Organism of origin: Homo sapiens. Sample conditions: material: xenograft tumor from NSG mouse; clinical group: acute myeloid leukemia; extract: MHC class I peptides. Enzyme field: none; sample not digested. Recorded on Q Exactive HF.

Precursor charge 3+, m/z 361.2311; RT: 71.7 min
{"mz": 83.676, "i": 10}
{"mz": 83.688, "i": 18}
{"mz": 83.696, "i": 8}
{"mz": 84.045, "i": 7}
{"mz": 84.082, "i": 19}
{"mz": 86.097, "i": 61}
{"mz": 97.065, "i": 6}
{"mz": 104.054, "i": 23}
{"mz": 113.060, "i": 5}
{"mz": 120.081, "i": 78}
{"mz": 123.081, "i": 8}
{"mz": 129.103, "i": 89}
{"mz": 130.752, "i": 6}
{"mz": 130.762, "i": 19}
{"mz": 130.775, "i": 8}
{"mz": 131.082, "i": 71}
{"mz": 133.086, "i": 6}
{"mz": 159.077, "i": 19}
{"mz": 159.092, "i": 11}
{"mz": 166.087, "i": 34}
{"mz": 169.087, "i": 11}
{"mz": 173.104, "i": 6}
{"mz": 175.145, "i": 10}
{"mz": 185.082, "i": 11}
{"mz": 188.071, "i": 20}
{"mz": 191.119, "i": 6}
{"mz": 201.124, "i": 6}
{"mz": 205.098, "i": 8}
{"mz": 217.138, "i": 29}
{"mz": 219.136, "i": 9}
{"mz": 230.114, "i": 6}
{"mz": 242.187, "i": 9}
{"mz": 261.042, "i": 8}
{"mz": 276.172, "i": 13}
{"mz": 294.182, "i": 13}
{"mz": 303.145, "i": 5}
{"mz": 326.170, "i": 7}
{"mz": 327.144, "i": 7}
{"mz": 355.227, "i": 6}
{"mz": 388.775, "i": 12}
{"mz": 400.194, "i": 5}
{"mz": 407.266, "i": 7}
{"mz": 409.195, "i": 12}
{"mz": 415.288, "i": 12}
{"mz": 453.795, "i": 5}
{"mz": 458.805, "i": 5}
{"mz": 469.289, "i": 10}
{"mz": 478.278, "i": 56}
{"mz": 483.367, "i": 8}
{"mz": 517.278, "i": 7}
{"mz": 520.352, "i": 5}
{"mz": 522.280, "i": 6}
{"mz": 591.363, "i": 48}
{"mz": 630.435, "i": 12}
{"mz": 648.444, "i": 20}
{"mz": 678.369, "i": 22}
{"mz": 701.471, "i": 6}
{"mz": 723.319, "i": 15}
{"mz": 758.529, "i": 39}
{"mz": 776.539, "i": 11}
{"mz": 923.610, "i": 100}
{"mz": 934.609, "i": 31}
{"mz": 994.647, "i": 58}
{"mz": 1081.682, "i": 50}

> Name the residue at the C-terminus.
Phenylalanine, i.e. F.

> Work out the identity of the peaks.
- K-NH3 immonium, 84.082
- L/I immonium, 86.097
- F immonium, 120.081
- a2, 131.082
- b2, 159.077
- y1, 166.087
- KL internal, 242.187
- y2-H2O, 276.172
- y2, 294.182
- p-H2O^3+, 355.227
- y6^2+, 388.775
- y3, 407.266
- y7-NH3^2+, 453.795
- b8^2+, 458.805
- KKLI internal, 483.367
- y4, 520.352
- y5, 648.444
- y6, 776.539
- y7, 923.610
- y8, 994.647
- p, 1081.682

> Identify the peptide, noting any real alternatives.
SAFKKLIKF
P(correct): 99%

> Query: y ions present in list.
y1, y2, y3, y4, y5, y6, y7 and y8.